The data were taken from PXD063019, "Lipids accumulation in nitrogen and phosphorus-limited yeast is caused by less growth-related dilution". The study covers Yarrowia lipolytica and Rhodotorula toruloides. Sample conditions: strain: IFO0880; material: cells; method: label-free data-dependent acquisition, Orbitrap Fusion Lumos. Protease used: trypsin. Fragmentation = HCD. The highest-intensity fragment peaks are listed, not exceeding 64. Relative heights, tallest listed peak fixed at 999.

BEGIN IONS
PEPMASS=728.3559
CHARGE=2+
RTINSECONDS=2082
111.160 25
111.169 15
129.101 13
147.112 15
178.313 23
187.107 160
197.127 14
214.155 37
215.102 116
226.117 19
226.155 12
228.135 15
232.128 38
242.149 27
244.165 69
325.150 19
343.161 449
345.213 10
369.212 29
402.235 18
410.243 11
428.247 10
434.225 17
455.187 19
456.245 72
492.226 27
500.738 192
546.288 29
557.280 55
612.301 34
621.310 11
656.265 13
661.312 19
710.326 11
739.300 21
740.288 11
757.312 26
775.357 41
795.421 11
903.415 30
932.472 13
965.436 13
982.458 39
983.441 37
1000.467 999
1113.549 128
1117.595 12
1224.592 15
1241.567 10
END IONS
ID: DVQLPQNDSNTPK
Estimated probability: 99%
Mods: none | Molecular formula: C60H98N18O24 | Calculated mass: 1454.7001 Da | Mass error: -2.0 ppm | Bond coverage: 10 of 12 | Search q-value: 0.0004 | Observed mass: 1454.697 Da
Ion assignments:
  129.101 y1-H2O+
  147.112 y1+
  187.107 a2+
  214.155 QL-CO internal
  215.102 b2+
  226.117 PQ internal
  226.155 y2-H2O+
  228.135 VQ internal
  242.149 QL internal
  244.165 y2+
  325.150 b3-H2O+
  343.161 b3+
  345.213 y3+
  428.247 a4+
  455.187 PQND internal
  456.245 b4+
  492.226 y9-NH3++
  500.738 y9++
  546.288 y5+
  557.280 y10++
  612.301 y11-H2O++
  621.310 y11++
  656.265 PQNDSN internal
  661.312 y6+
  775.357 y7+
  903.415 y8+
  982.458 y9-H2O+
  983.441 y9-NH3+
  1000.467 y9+
  1113.549 y10+
  1224.592 y11-NH3+